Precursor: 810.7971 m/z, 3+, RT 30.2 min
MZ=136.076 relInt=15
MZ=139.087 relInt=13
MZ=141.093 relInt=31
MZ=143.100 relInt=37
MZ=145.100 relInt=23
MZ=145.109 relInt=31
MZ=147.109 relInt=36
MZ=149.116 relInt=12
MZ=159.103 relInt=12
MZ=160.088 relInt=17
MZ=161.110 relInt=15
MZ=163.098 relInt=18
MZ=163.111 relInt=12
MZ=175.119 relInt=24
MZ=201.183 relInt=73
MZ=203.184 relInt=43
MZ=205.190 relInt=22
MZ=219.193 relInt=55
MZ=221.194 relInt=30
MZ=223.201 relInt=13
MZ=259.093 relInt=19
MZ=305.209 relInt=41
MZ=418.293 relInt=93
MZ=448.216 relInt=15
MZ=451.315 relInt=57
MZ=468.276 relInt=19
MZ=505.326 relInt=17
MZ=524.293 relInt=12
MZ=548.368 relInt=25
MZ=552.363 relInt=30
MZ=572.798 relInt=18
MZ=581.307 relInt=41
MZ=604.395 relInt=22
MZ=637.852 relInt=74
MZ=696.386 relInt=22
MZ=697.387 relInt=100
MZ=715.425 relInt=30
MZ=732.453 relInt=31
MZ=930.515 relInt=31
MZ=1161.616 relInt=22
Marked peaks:
451.32 → y1 +K(itraq8)
552.36 → y2 +T
715.43 → y3 +Y
930.52 → y6 +GSA
418.29 → b1 +(itraq8)-I
505.33 → b2 +S
604.40 → b3 +V
732.45 → b4 +Q
1161.62 → b8
136.08 → immonium Y
305.21 → whole tag
Best match: (itraq8)-ISVQSNNNLLIGSAYTK(itraq8) 0.99
Chemical formula: C93[13C]14H180N28[15N]2O33; Theoretical neutral mass: 2429.3739 Da; Matched intensity: 31%; Cleavages seen: 9 of 16; From protein: Transcriptional regulator (abrB, B0JMQ0); Species: Microcystis aeruginosa; Order not fixed by the main ion series: S5-N8, G12-A14

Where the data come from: Species sampled: Microcystis aeruginosa. Sample conditions: strain: FACHB-905; material: cells; medium: BG-11 with varied phosphorus; time: 7 days; mixed conditions: phosphorus 5.4 mg/L (2 replicates), 0.054 mg/L (3 replicates), 0 mg/L (3 replicates); fraction: SCX fraction 5. Proteins were digested with trypsin. The peptide ions were fragmented by HCD; the mass spectrometer was Q Exactive HF.